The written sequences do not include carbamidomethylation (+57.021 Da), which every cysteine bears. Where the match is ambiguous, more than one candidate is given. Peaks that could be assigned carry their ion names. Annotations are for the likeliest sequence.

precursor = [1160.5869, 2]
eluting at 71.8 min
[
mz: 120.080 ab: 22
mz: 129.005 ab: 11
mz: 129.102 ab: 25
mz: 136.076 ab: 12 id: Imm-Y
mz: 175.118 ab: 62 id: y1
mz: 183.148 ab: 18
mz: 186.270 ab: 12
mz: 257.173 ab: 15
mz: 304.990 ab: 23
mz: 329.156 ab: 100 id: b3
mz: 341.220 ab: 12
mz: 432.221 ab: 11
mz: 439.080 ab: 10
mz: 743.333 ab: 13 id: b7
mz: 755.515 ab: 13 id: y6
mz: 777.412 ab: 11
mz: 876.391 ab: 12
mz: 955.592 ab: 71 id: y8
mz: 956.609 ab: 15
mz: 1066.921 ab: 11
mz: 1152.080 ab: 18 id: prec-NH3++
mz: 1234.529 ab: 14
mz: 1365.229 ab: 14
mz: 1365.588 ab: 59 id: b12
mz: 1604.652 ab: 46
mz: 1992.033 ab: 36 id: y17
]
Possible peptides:
1. GRDPTSESYKEDAELLLQIR - 90%
Modified residues: none
Precursor mass error: -4.9 ppm
Share of listed intensity explained: 58%
Bond coverage: 5 of 19
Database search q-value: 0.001
From protein: SUMO-activating enzyme subunit 1 (Sae1, Q9R1T2)
Protein positions: 258-277
Order not fixed by the main ion series: G1-D3, P4-E7, S8-D12, A13-E14, L15-I19

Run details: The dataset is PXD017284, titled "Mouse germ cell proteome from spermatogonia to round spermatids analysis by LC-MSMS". Sampled organism(s): Mus musculus. Experimental condition: material: male germ cells; fraction: fraction 1. Digested with trypsin. Mass spectrometer: Q Exactive HF. Fragmentation method: HCD.